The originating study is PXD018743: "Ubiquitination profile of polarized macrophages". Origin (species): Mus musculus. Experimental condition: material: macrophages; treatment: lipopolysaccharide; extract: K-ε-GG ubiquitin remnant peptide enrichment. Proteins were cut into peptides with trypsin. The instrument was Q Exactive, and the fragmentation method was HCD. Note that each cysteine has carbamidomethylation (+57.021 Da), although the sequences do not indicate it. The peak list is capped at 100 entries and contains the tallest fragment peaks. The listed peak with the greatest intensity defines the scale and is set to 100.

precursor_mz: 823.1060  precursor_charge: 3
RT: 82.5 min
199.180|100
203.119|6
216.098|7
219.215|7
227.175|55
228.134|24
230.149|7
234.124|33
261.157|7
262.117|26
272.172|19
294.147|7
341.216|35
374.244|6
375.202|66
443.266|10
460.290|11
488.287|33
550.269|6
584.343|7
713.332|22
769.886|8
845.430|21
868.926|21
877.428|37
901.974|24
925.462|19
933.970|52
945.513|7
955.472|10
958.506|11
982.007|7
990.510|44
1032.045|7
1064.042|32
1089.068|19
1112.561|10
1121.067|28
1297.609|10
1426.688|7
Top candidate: ILNFLLNTLQENVNKYQQM(+15.99)K
Reliability: almost certain
Modifications: oxidation on M19; Chemical formula: C110H179N29O33S; Calculated monoisotopic mass: 2466.2941 Da; Source protein: Exportin-5 (Xpo5, Q924C1); Residues: 189-208; Organism: Mus musculus; Residues the ladder does not order: N7-T8, L9-Q10, E11-V13, N14-K15, M19-K20
Peak assignments: a2+ (199.180) | NT internal (216.098) | b2+ (227.175) | LN internal (228.134) | y2-CH4SO+ (230.149) | NF-CO internal (234.124) | FL internal (261.157) | NF internal (262.117) | y2+ (294.147) | b3+ (341.216) | FLL internal (374.244) | LNF internal (375.202) | a4+ (460.290) | b4+ (488.287) | y4+ (550.269) | b5-NH3+ (584.343) | y5+ (713.332) | y12++ (769.886) | y14-CH4SO++ (845.430) | y14-NH3++ (868.926) | y14++ (877.428) | y15-CH4SO++ (901.974) | y15-NH3++ (925.462) | y15++ (933.970) | y7+ (955.472) | y16-NH3++ (982.007) | y16++ (990.510) | y17-CH4SO++ (1032.045) | y17++ (1064.042) | y18-CH4SO++ (1089.068) | y18-NH3++ (1112.561) | y18++ (1121.067) | y10+ (1297.609)